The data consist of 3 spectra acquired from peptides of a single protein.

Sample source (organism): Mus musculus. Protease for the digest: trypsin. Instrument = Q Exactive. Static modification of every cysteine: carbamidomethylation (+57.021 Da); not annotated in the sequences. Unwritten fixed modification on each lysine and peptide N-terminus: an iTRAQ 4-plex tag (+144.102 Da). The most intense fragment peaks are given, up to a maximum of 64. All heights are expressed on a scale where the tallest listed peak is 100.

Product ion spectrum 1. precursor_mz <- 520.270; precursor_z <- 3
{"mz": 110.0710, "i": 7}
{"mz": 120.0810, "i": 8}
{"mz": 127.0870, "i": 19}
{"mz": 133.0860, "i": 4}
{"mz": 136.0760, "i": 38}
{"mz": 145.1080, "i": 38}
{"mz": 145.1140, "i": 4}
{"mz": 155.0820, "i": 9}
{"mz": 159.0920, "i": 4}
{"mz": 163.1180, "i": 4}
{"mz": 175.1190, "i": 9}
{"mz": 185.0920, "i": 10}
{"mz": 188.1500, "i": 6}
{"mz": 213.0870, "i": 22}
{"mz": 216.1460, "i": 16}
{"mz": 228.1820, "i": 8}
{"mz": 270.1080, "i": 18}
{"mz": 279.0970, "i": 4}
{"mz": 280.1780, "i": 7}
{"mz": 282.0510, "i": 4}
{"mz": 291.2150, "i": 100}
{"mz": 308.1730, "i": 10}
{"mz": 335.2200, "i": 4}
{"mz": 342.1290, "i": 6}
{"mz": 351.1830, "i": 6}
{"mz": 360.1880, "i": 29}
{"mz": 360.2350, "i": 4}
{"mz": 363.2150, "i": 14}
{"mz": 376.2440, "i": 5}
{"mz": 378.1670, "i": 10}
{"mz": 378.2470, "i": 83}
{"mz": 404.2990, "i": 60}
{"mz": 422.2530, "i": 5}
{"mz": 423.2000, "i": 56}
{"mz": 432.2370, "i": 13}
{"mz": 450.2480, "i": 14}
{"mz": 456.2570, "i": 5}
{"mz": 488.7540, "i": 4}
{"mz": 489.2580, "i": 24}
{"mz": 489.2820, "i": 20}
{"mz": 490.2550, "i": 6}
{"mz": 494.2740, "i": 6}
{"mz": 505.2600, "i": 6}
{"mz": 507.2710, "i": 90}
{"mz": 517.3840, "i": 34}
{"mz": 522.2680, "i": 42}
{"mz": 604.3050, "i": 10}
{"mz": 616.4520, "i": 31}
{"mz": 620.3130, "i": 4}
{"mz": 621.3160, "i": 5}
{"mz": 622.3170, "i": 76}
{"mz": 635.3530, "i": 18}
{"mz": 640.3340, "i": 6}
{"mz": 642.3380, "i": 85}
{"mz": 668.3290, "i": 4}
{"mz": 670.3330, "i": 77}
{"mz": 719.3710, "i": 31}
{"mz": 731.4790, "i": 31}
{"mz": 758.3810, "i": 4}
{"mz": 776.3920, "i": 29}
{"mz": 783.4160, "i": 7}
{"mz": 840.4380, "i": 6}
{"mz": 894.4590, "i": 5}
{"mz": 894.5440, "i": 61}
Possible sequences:
  AFSGYLGPDESK (99%)
Matched peaks: 291.2150: y1, 507.2710: b4, 642.3380: a5, 378.2470: y2, 670.3330: b5, 622.3170: y4, 145.1080: intact tag, 136.0760: Y immonium, 719.3710: y5, 776.3920: y6, 360.1880: y5^2, 489.2580: b4-H2O, 213.0870: internal PD, 489.2820: y3-H2O, 127.0870: internal GP-CO, 270.1080: internal GPD, 216.1460: b1, 363.2150: b2, 450.2480: b3, 432.2370: b3-H2O, 185.0920: internal PD-CO, 604.3050: y4-H2O, 155.0820: internal GP, 120.0810: F immonium, 783.4160: b6, 351.1830: y5-H2O^2, 342.1290: internal PDE, 840.4380: b7, 188.1500: a1, 422.2530: a3, 360.2350: y2-H2O, 335.2200: a2, 758.3810: y6-H2O

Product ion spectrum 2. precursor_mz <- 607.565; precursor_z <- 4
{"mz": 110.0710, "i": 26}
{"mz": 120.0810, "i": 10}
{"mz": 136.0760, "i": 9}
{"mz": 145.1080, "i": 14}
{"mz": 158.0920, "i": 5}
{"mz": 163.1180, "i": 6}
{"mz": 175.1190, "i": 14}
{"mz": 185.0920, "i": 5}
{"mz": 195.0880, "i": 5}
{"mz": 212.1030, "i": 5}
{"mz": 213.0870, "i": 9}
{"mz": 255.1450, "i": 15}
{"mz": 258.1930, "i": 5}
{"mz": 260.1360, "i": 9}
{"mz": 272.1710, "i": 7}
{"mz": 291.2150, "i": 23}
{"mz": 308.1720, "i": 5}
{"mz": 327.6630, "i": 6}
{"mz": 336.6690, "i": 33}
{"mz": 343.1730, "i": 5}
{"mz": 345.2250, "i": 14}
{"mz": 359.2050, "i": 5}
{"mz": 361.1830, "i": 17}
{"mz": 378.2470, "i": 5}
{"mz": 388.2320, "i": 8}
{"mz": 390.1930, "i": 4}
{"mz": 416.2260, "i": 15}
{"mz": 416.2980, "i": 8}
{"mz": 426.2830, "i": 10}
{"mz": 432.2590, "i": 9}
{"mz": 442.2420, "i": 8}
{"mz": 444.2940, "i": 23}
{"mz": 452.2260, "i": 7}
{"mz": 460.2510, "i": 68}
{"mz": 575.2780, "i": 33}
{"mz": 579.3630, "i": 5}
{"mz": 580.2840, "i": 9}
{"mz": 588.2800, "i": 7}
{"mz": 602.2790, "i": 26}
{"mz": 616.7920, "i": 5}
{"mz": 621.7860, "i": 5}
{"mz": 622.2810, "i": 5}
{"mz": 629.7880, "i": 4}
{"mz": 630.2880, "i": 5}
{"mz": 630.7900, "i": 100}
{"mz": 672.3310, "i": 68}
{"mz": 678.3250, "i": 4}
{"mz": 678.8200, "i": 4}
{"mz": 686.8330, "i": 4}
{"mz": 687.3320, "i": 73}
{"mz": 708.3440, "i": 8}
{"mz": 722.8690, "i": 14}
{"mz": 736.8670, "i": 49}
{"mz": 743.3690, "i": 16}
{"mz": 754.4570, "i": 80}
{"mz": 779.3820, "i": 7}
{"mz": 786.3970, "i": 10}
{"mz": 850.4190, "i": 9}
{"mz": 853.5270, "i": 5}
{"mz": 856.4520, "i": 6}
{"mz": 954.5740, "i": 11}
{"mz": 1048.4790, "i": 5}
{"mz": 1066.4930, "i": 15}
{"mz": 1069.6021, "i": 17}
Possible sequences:
  SGYQQAASEHGLVVIAPDTSPR (99%)
Matched peaks: 630.7900: b11^2, 687.3320: b12^2, 460.2510: y4, 672.3310: y6, 736.8670: b13^2, 336.6690: y6^2, 575.2780: y5, 110.0710: H immonium, 602.2790: b10^2, 743.3690: y7, 1066.4930: b9, 255.1450: y2-NH3, 175.1190: y1, 145.1080: intact tag, 786.3970: b14^2, 136.0760: Y immonium, 213.0870: internal PD, 580.2840: b4, 850.4190: b7, 708.3440: b5, 442.2420: y4-H2O, 272.1710: y2, 779.3820: b6, 452.2260: b3, 856.4520: y8, 327.6630: y6-H2O^2, 308.1720: internal HGL, 1048.4790: b9-H2O, 622.2810: b11-NH3^2, 185.0920: internal SP, 195.0880: internal HG, 621.7860: b11-H2O^2, 359.2050: y3, 158.0920: y1-NH3, 678.8200: b12-NH3^2, 678.3250: b12-H2O^2

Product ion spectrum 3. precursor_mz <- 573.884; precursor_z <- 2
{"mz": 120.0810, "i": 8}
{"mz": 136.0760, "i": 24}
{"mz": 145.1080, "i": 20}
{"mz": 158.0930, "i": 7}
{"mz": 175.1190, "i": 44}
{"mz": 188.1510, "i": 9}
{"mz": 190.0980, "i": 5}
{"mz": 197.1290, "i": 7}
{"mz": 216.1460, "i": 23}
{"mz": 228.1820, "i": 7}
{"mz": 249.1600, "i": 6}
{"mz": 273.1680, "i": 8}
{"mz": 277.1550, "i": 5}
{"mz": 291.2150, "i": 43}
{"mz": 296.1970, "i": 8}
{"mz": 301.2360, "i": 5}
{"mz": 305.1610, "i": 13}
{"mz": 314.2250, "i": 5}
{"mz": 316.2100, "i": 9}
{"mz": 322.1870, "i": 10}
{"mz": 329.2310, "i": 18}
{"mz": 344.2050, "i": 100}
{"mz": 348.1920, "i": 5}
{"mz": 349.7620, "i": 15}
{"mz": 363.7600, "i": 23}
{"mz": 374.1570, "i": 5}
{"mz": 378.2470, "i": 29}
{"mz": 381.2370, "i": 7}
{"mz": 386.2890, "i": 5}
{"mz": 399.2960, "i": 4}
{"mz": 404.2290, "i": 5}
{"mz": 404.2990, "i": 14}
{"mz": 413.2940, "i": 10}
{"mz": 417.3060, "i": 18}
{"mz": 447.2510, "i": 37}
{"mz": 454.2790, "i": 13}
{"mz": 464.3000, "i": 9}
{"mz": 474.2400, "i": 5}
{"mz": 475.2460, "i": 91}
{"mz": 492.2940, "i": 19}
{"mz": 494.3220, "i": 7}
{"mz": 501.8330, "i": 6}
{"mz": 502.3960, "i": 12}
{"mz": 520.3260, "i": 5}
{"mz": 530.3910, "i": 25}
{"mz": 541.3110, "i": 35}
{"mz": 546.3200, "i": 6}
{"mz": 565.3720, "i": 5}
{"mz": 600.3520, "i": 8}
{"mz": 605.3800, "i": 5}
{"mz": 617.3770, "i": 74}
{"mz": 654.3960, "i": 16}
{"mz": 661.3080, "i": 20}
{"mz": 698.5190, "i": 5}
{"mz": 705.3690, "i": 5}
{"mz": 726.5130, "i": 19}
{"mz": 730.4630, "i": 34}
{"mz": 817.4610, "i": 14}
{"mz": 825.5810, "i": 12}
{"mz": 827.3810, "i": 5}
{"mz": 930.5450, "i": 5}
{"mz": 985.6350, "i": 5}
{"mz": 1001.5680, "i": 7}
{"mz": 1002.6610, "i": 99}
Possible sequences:
  KIPVVFR (99%)
Matched peaks: 617.3770: y5, 175.1190: y1, 730.4630: y6, 530.3910: b2, 363.7600: b4^2, 145.1080: intact tag, 726.5130: b4, 417.3060: b1, 305.1610: y2-NH3, 502.3960: a2, 825.5810: b5, 322.1870: y2, 413.2940: b5^2, 296.1970: internal PVV, 120.0810: F immonium, 600.3520: y5-NH3, 158.0930: y1-NH3, 404.2290: y3-NH3, 520.3260: y4, 565.3720: precursor-NH3^2, 698.5190: a4

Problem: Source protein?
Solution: S-formylglutathione hydrolase (Esd, Q9R0P3).

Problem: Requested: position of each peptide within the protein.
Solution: SGYQQAASEHGLVVIAPDTSPR (65-86), AFSGYLGPDESK (187-198), KIPVVFR (247-253).

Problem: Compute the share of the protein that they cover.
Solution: Together they cover 41 out of 282 residues (15%).